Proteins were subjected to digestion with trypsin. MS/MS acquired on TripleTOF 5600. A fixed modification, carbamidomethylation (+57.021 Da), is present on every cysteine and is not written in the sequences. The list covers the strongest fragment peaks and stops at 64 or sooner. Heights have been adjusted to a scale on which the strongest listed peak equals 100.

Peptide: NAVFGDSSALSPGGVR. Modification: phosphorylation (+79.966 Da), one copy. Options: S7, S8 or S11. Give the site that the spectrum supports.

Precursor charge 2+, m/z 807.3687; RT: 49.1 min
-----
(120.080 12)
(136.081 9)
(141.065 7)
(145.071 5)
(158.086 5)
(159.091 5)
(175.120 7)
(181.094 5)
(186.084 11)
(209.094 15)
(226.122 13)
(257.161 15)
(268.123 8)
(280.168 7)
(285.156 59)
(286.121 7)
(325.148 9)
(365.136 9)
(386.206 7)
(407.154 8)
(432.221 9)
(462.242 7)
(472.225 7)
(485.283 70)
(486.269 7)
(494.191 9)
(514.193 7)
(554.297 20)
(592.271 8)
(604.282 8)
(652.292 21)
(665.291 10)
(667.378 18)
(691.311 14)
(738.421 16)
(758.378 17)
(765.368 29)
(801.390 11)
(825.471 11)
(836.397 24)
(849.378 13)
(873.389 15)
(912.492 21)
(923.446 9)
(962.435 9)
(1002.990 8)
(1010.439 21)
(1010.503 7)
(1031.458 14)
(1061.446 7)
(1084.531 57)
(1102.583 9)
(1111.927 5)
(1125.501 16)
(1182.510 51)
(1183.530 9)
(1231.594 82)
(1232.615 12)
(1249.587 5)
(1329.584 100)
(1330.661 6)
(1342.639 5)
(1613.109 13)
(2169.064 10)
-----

The signal assigned to y6 at 652.292, y7 at 765.368 and y8 at 836.397 is compatible with S11 and not with S8. The observation of y6 at 652.292, y7 at 765.368 and y8 at 836.397 is consistent with S11 and inconsistent with S7. The site of modification is S11; the peptide is NAVFGDSSALS[+79.9663]PGGVR.

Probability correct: 99%
Fragment ions:
  120.08 imm. F
  175.12 y1
  186.08 b2
  257.16 a3
  285.16 b3
  407.15 internal-FGDS
  432.22 b4
  472.23 b5-NH3
  485.28 y5
  554.30 y6-H3PO4
  604.28 b6
  652.29 y6
  665.29 y13²⁺
  667.38 y7-H3PO4
  691.31 b7
  738.42 y8-H3PO4
  758.38 parent-H3PO4²⁺
  765.37 y7
  825.47 y9-H3PO4
  836.40 y8
  849.38 b9
  912.49 y10-H3PO4
  923.45 y9
  1084.53 y12-H3PO4
  1125.50 y11
  1182.51 y12
  1231.59 y13-H3PO4
  1329.58 y13
  1330.66 y14-H3PO4